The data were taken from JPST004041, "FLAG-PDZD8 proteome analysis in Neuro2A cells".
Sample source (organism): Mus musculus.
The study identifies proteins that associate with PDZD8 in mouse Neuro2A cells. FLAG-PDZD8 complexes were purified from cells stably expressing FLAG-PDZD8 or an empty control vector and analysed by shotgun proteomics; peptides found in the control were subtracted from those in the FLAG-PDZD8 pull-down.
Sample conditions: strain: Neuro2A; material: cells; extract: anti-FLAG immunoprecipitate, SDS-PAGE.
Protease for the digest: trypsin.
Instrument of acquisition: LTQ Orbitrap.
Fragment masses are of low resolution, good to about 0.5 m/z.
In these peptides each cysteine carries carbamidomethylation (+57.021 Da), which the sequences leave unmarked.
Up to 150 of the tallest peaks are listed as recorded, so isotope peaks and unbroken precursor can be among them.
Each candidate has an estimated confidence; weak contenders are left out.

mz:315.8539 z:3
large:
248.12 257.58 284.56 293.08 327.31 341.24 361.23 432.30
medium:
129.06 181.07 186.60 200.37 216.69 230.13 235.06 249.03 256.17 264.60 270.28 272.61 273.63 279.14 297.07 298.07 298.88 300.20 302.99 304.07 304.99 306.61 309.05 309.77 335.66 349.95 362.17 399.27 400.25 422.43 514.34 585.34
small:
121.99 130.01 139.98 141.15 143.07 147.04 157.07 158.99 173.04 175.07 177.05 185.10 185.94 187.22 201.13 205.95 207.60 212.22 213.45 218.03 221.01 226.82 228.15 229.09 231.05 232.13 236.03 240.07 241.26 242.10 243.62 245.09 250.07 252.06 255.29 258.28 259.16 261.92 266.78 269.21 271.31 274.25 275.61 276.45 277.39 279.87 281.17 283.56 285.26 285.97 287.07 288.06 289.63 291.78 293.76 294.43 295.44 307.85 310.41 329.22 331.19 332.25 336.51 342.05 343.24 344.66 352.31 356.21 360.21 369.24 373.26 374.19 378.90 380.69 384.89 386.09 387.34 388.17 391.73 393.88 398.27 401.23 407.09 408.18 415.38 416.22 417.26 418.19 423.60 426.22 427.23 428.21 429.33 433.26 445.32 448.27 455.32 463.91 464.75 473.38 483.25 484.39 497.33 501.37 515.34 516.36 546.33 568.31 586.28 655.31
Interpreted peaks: 147.04 y1, 216.69 y4++, 248.12 y2, 257.58 b5++, 293.08 b6++, 300.20 y6-H2O++, 309.05 y6++, 329.22 b3, 335.66 y7-H2O++, 349.95 b7++, 361.23 y3, 362.17 y3 M+1, 400.25 b4 or b8++, 432.30 y4, 433.26 y4 M+1, 514.34 b5, 515.34 b5 M+1, 546.33 y5, 585.34 b6, 586.28 b6 M+1
Ranked matches:
  TRAANAITK 99%
Chemical formula: C39H72N14O13
Monoisotopic mass: 944.5403 Da
Mass error: -0.5 ppm
Share of listed intensity explained: 35%
Bond coverage: 6 of 8
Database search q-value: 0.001
Protein: Tropomodulin-3 (Tmod3, Q9JHJ0)
Protein positions: 329-337
Species: Mus musculus
Precursor neutral mass: 944.540 Da